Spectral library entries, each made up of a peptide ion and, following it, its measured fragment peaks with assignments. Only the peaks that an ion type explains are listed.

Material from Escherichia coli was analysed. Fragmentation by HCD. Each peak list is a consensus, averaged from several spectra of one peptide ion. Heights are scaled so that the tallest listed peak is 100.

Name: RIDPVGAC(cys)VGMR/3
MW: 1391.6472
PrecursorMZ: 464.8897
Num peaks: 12
112.087 9 Imm-R-NH3
175.119 29 y(1)
363.181 56 y(3)
385.220 100 b(3)
462.250 36 y(4)
482.273 84 b(4)
553.348 12 a(5)
581.345 16 b(5)
638.363 38 b(6)
709.401 10 b(7)
755.298 8 y(6)
812.321 68 y(7)
Posterior probability: 0.99

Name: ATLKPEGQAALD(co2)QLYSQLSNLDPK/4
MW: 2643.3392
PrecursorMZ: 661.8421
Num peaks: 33
187.145 6 TL-CO internal
197.129 11 TL-H2O internal
199.109 10 PE-CO internal
201.124 5 LS internal
215.140 16 TL internal
216.098 8 SQ internal
226.156 16 y(2)-H2O
227.103 24 PE internal
229.119 11 LD internal
242.187 9 LK internal
244.166 100 y(2)
268.166 12 b(3)-H2O
284.125 5 PEG internal
359.194 11 y(3)
412.179 8 PEGQ internal
413.230 10 b(8) 2+
448.747 12 b(9) 2+
483.221 6 PEGQA internal
554.259 6 PEGQAA internal
569.295 7 y(5)-NH3
586.326 6 y(5)
611.317 7 b(12)-H2O 2+
640.372 6 b(6)
673.353 20 y(6)
697.393 8 b(7)
786.446 12 y(7)
825.447 19 b(8)
879.460 6 b(9)-NH3
896.487 12 b(9)
910.447 8 y(16) 2+
967.524 19 b(10)
1001.525 12 y(9)
1164.591 7 y(10)
Posterior probability: 0.99

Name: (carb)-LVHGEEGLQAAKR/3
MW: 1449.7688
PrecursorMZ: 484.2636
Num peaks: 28
101.072 17 Imm-Q
102.056 9 Imm-E
110.072 43 Imm-H
129.103 100 a(1)
143.119 11 GL-CO internal
157.098 18 b(1)
171.114 6 GL internal
175.120 26 y(1)
195.089 5 HG internal
223.150 6 y(4) 2+
278.666 15 y(5)-NH3 2+
303.217 5 y(2)
374.254 14 y(3)
393.227 6 b(3)
399.214 29 y(11) 3+
432.237 5 b(4)-H2O
445.292 37 y(4)
478.591 6 prec-NH3 3+
529.788 17 y(10) 2+
556.326 15 y(5)-NH3
573.351 29 y(5)
579.296 7 b(5)
598.316 34 y(11) 2+
708.335 5 b(6)
765.357 32 b(7)
766.349 8 b(7) isotope
878.439 7 b(8)
1058.568 8 y(10)
Posterior probability: 0.99